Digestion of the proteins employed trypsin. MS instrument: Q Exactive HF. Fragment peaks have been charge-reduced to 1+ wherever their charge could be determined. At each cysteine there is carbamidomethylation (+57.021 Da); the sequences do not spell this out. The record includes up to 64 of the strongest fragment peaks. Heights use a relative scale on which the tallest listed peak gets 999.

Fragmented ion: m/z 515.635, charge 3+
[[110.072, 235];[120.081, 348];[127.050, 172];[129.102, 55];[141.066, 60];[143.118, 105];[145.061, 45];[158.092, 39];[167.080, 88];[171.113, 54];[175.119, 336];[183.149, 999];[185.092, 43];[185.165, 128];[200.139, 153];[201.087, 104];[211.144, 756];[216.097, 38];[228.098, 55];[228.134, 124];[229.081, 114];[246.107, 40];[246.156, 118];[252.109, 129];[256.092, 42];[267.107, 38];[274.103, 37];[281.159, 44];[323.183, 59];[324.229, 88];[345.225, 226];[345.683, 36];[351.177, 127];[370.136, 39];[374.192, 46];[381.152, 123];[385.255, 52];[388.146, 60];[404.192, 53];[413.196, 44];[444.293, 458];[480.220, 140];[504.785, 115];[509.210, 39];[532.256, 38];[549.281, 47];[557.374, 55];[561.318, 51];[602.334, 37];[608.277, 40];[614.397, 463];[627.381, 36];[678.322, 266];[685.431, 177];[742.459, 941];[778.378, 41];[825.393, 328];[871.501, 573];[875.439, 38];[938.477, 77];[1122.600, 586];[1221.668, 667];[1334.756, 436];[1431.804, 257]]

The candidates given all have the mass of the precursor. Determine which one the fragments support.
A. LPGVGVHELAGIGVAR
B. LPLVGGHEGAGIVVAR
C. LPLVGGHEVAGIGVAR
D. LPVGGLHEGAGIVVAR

B
Matched ions (b and y): 7 for A, 16 for B, 12 for C and 14 for D.

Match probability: 99%
Fragment annotation: 110.072 H immonium, 143.118 int(GI-CO), 158.092 y1-NH3, 171.113 int(GI), 175.119 y1, 183.149 a2, 211.144 b2, 246.156 y2, 252.109 int(GGH), 267.107 int(HE), 324.229 b3, 345.225 y3, 351.177 int(VGGH), 381.152 int(GGHE), 444.293 y4, 504.785 y10^2+, 557.374 y5, 561.318 int(PLVGGH), 602.334 y13-H2O^2+, 614.397 y6, 685.431 y7, 742.459 y8, 871.501 y9, 1122.600 y12, 1221.668 y13, 1334.756 y14, 1431.804 y15